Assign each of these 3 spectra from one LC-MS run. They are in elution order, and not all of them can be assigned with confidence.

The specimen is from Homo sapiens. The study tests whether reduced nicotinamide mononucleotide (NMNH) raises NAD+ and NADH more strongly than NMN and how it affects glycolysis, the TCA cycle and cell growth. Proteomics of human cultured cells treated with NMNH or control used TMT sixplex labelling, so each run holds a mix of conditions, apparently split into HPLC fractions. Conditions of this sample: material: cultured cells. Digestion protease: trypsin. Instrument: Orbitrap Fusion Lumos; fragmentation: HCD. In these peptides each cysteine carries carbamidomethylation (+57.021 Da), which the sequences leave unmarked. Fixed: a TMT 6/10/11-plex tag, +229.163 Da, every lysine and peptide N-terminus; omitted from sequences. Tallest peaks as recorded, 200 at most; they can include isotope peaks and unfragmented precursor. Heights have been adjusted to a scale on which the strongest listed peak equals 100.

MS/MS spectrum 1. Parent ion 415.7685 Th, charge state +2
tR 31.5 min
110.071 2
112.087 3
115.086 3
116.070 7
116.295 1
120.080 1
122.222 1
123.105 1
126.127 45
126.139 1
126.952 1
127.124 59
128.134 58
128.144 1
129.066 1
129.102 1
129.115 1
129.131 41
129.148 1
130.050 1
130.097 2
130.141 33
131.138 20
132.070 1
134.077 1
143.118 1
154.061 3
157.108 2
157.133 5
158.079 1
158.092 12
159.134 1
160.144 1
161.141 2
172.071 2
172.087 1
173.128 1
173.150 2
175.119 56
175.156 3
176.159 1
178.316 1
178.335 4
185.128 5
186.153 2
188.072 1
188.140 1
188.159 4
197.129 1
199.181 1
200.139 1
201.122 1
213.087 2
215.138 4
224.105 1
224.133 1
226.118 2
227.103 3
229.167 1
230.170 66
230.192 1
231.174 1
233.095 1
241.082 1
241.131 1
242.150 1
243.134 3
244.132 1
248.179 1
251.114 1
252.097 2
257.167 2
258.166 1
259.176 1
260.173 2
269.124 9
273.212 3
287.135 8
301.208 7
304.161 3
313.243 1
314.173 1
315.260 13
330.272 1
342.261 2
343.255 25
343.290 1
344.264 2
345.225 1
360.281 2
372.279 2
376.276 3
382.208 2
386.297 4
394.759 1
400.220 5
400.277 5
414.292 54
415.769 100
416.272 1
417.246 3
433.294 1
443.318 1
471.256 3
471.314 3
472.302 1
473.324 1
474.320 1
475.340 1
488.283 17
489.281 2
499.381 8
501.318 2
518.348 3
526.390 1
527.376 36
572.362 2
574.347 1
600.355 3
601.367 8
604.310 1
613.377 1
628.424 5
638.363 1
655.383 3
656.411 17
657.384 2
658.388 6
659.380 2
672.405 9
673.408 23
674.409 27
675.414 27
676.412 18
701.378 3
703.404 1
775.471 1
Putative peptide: none found

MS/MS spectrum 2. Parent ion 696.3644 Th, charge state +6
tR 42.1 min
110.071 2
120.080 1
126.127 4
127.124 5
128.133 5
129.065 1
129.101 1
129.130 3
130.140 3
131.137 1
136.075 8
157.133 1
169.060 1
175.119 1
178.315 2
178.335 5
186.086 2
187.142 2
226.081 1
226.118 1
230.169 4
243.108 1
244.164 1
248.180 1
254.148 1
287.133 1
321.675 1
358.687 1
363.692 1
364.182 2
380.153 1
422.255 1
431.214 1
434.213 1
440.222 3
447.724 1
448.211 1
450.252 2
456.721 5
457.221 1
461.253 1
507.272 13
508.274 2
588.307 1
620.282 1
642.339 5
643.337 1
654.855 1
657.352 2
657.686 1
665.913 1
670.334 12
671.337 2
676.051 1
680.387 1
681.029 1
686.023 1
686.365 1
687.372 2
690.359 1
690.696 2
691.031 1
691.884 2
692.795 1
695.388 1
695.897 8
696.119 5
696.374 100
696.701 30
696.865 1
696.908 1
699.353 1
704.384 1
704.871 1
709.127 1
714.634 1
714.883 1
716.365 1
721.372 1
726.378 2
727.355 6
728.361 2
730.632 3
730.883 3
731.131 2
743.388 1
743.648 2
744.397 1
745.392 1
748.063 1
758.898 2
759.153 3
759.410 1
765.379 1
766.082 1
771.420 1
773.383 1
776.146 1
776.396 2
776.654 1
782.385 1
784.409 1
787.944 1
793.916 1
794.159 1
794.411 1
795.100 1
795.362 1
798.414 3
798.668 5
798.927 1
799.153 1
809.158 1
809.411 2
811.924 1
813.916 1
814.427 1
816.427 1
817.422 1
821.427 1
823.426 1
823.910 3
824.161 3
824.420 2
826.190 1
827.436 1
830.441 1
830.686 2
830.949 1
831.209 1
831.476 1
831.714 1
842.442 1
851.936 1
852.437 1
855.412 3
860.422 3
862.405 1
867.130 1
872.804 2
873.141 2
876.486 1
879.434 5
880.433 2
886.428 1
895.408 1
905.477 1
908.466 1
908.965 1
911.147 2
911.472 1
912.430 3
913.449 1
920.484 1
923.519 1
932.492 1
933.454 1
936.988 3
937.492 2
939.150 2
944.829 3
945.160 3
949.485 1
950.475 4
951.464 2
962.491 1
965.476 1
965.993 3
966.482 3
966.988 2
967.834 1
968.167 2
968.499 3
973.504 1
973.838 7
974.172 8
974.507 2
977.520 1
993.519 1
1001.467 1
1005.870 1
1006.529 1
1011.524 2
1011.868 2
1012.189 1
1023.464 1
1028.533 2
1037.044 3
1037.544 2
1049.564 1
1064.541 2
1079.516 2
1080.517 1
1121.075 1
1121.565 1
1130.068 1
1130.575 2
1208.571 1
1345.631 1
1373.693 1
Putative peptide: no peptide assigned

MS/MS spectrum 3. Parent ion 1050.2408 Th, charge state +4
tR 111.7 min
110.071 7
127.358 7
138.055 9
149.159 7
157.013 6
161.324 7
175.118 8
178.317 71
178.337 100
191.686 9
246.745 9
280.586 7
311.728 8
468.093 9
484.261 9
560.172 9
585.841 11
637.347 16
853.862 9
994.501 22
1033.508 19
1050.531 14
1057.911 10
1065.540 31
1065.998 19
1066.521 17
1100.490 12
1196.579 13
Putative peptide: no confident match